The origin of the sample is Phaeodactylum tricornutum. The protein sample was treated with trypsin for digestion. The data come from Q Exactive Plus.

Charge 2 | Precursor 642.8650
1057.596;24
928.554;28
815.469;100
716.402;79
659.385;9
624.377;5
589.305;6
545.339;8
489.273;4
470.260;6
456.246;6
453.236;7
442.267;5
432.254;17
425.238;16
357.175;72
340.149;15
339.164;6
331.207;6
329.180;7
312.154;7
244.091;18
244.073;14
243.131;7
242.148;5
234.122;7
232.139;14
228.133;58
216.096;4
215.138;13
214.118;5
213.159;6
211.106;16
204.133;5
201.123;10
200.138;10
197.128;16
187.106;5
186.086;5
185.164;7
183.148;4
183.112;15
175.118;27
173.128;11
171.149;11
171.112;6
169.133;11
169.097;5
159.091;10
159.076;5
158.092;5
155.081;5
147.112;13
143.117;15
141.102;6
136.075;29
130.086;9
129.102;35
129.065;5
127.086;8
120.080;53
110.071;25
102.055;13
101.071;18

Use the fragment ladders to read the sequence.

Given a precursor m/z of 642.8650 and a charge of 2+, the neutral mass equals 1283.715 Da.

Start at 19.018 (water plus a proton) and follow the y series from the C-terminus:
y1 175.118: +156.100 = R
y2 232.139: +57.021 = G
y3 331.207: +99.068 = V
y4 432.254: +101.047 = T
y5 545.339: +113.085 = L/I
y6 659.385: +114.046 = N
y7 716.402: +57.017 = G
y8 815.469: +99.067 = V
y9 928.554: +113.085 = L/I
y10 1057.596: +129.042 = E
From the last y ion to the whole peptide (MH+): 227.13 = a gap that fits A + R, or L/I + N, or Q + V (order open)

Beginning at a proton (1.007), read the b ions from the N-terminus:
b2 228.133: +227.126 = a gap that fits A + R, or L/I + N, or Q + V (order open)
b3 357.175: +129.042 = E
b4 470.260: +113.085 = L/I

These singly charged ions give only part of the sequence: <227.126>ELVGNLTVGR. L stands for leucine or isoleucine, which have the same mass.

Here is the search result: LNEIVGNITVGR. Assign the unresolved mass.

227.126 Da is LN, whose residues add up to 227.127.
Calculated mass 1283.720 Da; observed 1283.715 Da.

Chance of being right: 99%
Fragment matches: E immonium (102.06); y1-NH3 (158.09); internal-TV-CO (173.13); y1 (175.12); internal-TV-H2O (183.11); internal-IV-CO (185.16); internal-IT-H2O (197.13); a2 (200.14); internal-TV (201.12); b2-NH3 (211.11); internal-IV (213.16); internal-IT (215.14); internal-NE-CO (216.10); b2 (228.13); y2 (232.14); internal-EI (243.13); internal-NE (244.09); a3 (329.18); y3 (331.21); b3-H2O (339.16); b3-NH3 (340.15); b3 (357.18); y4 (432.25); a4 (442.27); b4-NH3 (453.24); internal-NEIV (456.25); b4 (470.26); y5 (545.34); y6 (659.39); y7 (716.40); y8 (815.47); y9 (928.55); y10 (1057.60)